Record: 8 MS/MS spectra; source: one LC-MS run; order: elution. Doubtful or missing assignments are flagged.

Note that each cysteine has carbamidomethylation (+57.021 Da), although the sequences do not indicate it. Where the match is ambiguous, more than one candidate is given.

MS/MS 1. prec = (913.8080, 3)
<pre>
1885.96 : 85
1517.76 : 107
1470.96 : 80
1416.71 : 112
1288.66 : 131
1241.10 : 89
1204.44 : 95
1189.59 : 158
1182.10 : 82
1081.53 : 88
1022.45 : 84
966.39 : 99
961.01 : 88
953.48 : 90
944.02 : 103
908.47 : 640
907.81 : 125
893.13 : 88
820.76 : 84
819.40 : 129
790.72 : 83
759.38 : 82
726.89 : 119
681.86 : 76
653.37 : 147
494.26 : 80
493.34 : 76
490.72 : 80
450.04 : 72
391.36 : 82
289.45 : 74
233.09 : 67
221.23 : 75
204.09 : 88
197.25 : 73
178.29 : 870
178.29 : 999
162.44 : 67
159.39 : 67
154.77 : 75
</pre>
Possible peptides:
1. SRAPVAAPSQSVATGAVNE(me)IHTSPYSK, 40%
Assigned peaks: 494.26: y4, 653.37: b7, 681.86: b15-H2O++, 759.38: y14++, 819.40: y7, 907.81: precursor-H2O+++, 961.01: b20++, 1189.59: y10, 1288.66: y11, 1416.71: y13, 1517.76: y14

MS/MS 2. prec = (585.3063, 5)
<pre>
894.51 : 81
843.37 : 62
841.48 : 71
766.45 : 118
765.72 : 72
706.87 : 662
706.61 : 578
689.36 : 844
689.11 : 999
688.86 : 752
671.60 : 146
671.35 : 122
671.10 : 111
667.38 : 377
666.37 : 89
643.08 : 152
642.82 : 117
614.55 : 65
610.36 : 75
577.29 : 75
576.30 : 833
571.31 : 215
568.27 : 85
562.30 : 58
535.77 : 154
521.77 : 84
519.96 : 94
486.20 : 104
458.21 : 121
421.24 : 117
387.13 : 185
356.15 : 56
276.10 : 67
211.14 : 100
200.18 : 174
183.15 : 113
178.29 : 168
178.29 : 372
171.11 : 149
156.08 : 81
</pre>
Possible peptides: no confident match

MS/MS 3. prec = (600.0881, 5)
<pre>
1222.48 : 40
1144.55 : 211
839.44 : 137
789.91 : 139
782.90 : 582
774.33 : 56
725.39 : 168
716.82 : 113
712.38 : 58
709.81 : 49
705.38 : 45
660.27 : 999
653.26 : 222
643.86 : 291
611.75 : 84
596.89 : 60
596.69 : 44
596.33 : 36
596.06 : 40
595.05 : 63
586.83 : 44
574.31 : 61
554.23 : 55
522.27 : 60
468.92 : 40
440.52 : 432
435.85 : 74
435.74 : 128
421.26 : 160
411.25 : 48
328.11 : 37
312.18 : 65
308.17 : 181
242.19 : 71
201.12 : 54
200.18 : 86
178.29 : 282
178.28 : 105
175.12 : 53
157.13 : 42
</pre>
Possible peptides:
1. GLHIPAVTHVFNYDLPDDCE(me)DYVHR, 45%
2. GLHIPAVTHVFNYDLPDD(me)CEDYVHR, 20%
3. GLHIPAVTHVFNYDLPDDCED(me)YVHR, 20%
These differ only in where the modification sits.
Source protein: ATP-dependent RNA helicase RhlB (rhlB, Q8XAT4)
Assigned peaks, assuming the first: 175.12: y1, 201.12: int VT, 308.17: b3, 312.18: y2, 328.11: int PDD, 411.25: y3, 421.26: b4, 440.52: y10+++, 522.27: b14+++, 554.23: y8++, 574.31: y4, 586.83: b11++, 596.69: precursor-NH3^5, 596.89: precursor-NH3^5 isotope, 611.75: y9++, 643.86: b12++, 660.27: y10++, 716.82: y11++, 725.39: b13++, 774.33: y12++, 782.90: b14++, 839.44: b15++, 1222.48: y9

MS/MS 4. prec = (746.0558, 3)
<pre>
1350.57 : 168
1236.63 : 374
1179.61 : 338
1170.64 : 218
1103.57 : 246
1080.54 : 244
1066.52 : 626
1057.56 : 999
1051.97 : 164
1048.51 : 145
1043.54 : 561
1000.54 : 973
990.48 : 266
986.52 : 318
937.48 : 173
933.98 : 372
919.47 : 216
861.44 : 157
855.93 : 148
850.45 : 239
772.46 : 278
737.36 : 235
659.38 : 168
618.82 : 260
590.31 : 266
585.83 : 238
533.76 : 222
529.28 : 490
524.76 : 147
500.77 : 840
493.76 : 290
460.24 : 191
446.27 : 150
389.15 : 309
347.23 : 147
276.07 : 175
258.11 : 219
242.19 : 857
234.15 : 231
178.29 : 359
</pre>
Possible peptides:
1. ISHGQVDLSELGPNADE(me)LLSK, 25%
2. ISHGQVDLSELGPNAD(me)ELLSK, 10%
These differ only in where the modification sits.
Assigned peaks, assuming the first: 234.15: y2, 347.23: y3, 460.24: b9-H2O++, 500.77: y9++, 524.76: b10-H2O++, 529.28: y10++, 533.76: b10++, 585.83: y11++, 590.31: b11++, 618.82: b12++, 737.36: b7, 850.45: b8, 919.47: b9-H2O, 937.48: b9, 1000.54: y9, 1048.51: b10-H2O, 1057.56: y10, 1066.52: b10, 1170.64: y11, 1179.61: b11, 1236.63: b12

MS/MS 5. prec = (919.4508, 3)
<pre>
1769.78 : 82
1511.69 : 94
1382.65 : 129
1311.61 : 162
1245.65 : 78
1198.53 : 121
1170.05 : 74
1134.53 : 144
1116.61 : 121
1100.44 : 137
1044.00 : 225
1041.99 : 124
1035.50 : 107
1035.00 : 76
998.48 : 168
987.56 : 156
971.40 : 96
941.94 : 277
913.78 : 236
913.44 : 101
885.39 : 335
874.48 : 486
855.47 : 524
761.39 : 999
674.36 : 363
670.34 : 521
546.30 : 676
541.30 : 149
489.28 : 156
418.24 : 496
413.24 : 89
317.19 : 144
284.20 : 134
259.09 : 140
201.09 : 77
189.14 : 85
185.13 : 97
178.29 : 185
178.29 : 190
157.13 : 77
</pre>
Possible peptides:
1. ALVEQEPSDNDLAEEELLSQGATQR(me), 90%
Monoisotopic mass: 2755.3148 Da
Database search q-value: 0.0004
Source protein: RNA polymerase sigma factor RpoS (rpoS, P13445)
Assigned peaks: 157.13: a2, 185.13: b2, 189.14: y1, 201.09: int AE, 259.09: int EE, 284.20: b3, 317.19: y2, 413.24: b4, 418.24: y3, 489.28: y4, 541.30: b5, 546.30: y5, 670.34: b6, 674.36: y6, 761.39: y7, 874.48: y8, 913.44: precursor-H2O+++, 913.78: precursor-NH3+++, 987.56: y9, 1035.00: y19-H2O++, 1035.50: y19-NH3++, 1044.00: y19++, 1116.61: y10, 1198.53: b11, 1245.65: y11, 1311.61: b12, 1382.65: b13, 1511.69: b14, 1769.78: b16

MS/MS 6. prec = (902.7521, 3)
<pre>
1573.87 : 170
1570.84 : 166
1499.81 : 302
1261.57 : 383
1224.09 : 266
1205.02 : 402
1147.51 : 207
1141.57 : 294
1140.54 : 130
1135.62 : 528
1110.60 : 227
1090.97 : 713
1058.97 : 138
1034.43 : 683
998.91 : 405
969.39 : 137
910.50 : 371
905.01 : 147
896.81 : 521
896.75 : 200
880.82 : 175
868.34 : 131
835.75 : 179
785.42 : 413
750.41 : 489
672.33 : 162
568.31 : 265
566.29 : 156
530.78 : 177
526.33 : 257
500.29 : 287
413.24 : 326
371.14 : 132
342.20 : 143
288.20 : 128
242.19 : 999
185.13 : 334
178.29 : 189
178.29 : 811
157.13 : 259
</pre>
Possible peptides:
1. ALLDILADEKENGPE(me)DTTQDDDM(ox)K, 10%
2. ALLDILADE(me)KENGPEDTTQDDDM(ox)K, 10%
3. ALLDILADEKE(me)NGPEDTTQDDDM(ox)K, 10%
These differ only in where the modification sits.
Assigned peaks, assuming the first: 157.13: a2, 185.13: b2, 342.20: int LLD, 413.24: b4, 526.33: b5, 868.34: y7, 896.75: precursor-H2O+++, 969.39: y8, 998.91: y17++, 1034.43: y18++, 1058.97: y19-CH4SO++, 1090.97: y19++, 1140.54: b21-H2O++, 1147.51: y20++, 1205.02: y21++, 1261.57: y22++

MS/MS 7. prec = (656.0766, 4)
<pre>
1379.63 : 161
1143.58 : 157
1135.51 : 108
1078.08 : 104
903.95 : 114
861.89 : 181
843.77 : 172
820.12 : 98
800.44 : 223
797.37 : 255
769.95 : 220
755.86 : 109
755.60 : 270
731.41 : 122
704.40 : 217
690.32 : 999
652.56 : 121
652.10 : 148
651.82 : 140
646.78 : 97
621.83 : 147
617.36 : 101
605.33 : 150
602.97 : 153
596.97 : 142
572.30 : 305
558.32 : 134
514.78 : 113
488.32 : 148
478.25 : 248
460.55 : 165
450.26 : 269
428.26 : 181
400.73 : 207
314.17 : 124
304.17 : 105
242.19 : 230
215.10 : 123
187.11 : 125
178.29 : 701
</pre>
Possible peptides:
1. GIHHILEVEDVPFTDMHDIFEK, 90%
Monoisotopic mass: 2620.2632 Da
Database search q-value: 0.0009
Source protein: tRNA sulfurtransferase (thiI, Q8XE74)
Peptide ends: one end was not made by the enzyme
Assigned peaks: 187.11: int DV-CO, 215.10: int DV, 400.73: b7++, 450.26: b8++, 460.55: y11+++, 514.78: b9++, 558.32: b5, 572.30: b10++, 621.83: b11++, 651.82: precursor-NH3++++, 690.32: y11++, 797.37: y13++, 800.44: b7, 861.89: y14++, 1135.51: y9, 1143.58: b10, 1379.63: y11

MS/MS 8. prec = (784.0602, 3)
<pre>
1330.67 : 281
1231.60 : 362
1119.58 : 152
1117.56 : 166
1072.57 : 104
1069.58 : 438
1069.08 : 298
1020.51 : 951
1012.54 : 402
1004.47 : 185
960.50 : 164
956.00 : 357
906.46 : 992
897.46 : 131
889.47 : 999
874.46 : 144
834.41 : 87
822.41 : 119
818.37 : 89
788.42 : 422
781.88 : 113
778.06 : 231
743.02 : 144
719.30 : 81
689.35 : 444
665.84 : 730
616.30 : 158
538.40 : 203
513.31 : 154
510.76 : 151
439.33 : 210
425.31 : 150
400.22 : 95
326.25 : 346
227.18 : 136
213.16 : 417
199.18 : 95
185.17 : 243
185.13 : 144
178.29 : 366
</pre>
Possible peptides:
1. LASQLSGW(diox)ELNVMTVDDLQAK, 85%
Monoisotopic mass: 2349.1522 Da
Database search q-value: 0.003
Source protein: Transcription termination/antitermination protein NusA (nusA, P0AFF8)
Assigned peaks: 185.13: b2, 400.22: b4, 510.76: y9++, 513.31: b5, 689.35: y6, 778.06: precursor-H2O+++, 788.42: y7, 889.47: y8, 1004.47: b9, 1020.51: y9, 1117.56: b10, 1119.58: y10, 1231.60: b11, 1330.67: b12

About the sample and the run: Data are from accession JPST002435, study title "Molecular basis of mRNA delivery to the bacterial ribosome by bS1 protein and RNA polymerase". The sample under study is from Escherichia coli. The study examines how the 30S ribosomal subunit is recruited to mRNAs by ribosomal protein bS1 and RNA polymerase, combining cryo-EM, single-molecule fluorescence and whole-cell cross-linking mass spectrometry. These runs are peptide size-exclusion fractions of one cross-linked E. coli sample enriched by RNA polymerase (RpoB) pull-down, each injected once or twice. Sample conditions: fraction: peptide SEC fraction 7. Enzyme: trypsin. Spectra from Orbitrap Fusion Lumos, fragmentation method HCD.